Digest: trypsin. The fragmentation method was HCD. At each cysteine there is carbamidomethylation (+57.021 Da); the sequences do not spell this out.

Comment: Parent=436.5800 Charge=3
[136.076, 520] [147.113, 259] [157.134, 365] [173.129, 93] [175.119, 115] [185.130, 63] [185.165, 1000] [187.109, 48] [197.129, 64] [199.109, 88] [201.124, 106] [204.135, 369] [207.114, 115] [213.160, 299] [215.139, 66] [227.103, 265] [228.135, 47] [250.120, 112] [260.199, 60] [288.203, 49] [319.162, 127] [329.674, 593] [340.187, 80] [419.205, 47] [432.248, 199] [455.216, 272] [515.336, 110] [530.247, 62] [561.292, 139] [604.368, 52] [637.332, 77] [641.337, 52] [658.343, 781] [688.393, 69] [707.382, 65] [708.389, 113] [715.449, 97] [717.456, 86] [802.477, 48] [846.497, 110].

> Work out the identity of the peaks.
147.113 y1 +K
604.368 y5
717.456 y6 +L
846.497 y7 +E
185.130 b2 +AL
157.134 a2
136.076 imm Y

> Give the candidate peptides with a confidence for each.
1. ALNYELESIKK	firm, 99%

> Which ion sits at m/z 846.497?
Identity of m/z 846.497: y7 - the last 7 residues (ELESIKK), charge 1+.

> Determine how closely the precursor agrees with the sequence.
Expected m/z 436.5784; deviation +3.7 ppm.

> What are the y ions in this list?
y1, y5, y6 and y7.

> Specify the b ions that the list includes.
b2.